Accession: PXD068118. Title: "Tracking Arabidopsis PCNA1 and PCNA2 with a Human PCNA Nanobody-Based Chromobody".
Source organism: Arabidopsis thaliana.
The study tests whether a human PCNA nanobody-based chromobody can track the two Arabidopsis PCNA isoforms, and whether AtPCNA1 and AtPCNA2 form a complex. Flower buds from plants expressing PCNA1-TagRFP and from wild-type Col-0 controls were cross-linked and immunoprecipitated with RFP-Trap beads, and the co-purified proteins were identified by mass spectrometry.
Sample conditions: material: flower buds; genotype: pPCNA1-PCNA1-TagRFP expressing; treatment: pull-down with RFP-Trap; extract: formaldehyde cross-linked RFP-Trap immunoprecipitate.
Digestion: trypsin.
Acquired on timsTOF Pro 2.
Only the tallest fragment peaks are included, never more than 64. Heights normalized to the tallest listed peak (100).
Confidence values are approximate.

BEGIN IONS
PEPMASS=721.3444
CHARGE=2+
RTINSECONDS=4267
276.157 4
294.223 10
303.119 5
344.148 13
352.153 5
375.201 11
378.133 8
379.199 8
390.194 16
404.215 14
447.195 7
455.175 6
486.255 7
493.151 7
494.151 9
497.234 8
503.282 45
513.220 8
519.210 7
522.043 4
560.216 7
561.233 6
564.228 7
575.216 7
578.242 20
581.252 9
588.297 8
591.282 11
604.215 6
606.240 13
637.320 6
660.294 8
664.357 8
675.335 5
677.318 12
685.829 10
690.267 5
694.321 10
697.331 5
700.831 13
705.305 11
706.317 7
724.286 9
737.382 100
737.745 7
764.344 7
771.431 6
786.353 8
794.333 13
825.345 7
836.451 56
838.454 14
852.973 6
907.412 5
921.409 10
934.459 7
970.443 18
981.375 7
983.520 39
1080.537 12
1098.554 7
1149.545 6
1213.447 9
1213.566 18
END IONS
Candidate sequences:
1) DLDDFVSFINEK (confident)
PTMs: none | Elemental formula: C65H96N14O23 | Monoisotopic mass: 1440.6773 Da | Intensity explained: 51% | Bond coverage: 8 of 11 | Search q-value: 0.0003 | Precursor neutral mass: 1440.674 Da
Peak annotations:
737.382  y6
836.451  y7
503.282  y4
983.520  y8
578.242  a5
1213.566  y10
390.194  y3
344.148  b3
606.240  b5
677.318  a6
1080.537  y9-H2O
705.305  b6
375.201  internal-FIN
921.409  b8-H2O
486.255  y4-NH3
1098.554  y9
276.157  y2